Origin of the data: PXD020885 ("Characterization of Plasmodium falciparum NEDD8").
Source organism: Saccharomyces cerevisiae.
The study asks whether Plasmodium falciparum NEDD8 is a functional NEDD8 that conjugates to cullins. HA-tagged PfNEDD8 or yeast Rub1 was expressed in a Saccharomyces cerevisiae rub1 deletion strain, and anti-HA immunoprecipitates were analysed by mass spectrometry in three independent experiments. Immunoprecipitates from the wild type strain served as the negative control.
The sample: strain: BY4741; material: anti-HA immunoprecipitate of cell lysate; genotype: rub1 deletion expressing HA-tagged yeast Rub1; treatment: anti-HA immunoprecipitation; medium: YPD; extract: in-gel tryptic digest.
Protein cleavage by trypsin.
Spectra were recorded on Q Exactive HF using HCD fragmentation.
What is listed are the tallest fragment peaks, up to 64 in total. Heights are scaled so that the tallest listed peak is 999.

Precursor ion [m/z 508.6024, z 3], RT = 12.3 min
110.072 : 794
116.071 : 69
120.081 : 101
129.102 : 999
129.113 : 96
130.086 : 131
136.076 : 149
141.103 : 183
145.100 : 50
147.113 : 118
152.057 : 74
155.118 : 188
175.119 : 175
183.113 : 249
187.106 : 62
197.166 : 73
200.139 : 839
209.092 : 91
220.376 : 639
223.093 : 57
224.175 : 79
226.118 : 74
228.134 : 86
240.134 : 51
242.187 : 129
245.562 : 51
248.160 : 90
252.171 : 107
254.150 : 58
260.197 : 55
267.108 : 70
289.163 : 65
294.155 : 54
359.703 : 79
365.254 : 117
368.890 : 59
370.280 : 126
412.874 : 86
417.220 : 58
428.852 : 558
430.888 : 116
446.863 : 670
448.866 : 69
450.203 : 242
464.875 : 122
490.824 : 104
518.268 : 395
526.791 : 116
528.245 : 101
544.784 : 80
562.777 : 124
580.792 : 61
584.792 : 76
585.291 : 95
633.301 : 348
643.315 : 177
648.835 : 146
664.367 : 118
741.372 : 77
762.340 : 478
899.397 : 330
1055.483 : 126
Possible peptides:
* NIKLGVHEDTQNR [confident, 99%]
Chemical formula: C63H106N22O22 | Bond coverage: 10 of 12 | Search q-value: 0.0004 | Precursor neutral mass: 1522.785 Da
Annotated peaks: 110.072 is imm(H), 129.113 is imm(R), 175.119 is y1, 200.139 is a2, 228.134 is b2, 289.163 is y2, 294.155 is int GVH, 417.220 is y3, 450.203 is y7²⁺, 518.268 is y4, 528.245 is y9²⁺, 584.792 is y10²⁺, 585.291 is y10²⁺ 13C, 633.301 is y5, 648.835 is y11²⁺, 762.340 is y6, 899.397 is y7, 1055.483 is y9